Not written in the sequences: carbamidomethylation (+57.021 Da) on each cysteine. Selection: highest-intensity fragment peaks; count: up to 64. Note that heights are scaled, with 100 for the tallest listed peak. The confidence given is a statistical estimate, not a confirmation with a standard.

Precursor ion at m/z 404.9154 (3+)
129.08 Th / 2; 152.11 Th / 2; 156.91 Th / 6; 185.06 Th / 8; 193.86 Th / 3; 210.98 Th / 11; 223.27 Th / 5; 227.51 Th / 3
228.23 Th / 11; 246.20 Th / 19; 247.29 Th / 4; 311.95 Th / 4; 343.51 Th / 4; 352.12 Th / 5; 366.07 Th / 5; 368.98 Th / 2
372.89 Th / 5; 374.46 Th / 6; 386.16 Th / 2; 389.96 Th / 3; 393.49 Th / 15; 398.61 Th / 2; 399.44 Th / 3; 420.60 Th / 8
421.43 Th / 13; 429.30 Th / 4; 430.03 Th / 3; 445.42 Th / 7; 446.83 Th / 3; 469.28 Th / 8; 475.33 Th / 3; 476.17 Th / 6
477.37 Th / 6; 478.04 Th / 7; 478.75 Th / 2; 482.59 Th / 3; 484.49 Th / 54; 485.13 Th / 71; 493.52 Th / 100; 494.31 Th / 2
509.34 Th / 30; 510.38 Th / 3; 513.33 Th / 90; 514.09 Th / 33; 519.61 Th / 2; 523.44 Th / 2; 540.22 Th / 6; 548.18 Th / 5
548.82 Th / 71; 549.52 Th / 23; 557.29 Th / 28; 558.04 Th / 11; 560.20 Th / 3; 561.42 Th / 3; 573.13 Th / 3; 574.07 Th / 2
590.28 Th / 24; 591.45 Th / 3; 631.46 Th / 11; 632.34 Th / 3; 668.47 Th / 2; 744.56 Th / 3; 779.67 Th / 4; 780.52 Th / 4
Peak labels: y4 (445.42), y6 (631.46), y7 (744.56), y7^2+ (372.89), y9^2+ (493.52), y10^2+ (557.29), b2 (228.23), b4 (469.28), y9-18^2+ (484.49), y6 isotope (632.34)
ID: VQQILADKGIK (confidence 0.99)
Explained intensity: 29%; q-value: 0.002; Taxon: Acetobacterium wieringae; Observed mass: 1211.724 Da

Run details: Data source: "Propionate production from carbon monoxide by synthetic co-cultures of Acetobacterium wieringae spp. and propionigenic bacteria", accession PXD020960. Organisms in this study: Acetobacterium wieringae and Anaerotignum neopropionicum DSM 3847. Cell pellets lysed in SDS buffer with sonication; 60 µg protein run shortly on SDS-PAGE, lane cut into four slices, reduced, alkylated, in-gel trypsin digested, C18 cleanup; nanoLC C18 reversed phase, LTQ-Orbitrap XL positive mode, data-dependent CID MS/MS, label-free quantitation. The sample: strain: Acetobacterium wieringae strain JM + Anaerotignum neopropionicum DSM 3847; material: cell pellet; treatment: carbon monoxide with 20 mM acetate; medium: basal medium with 1 mM formate, 0.1 g/L yeast extract, 20 mM acetate, CO/N2/CO2 (50:30:20) headspace; time: day 4; extract: SDS lysate, in-gel trypsin digest; fraction: gel slice 2. Cleavage enzyme: trypsin. Fragmentation was carried out by CID. Fragment tolerance: 0.5 m/z.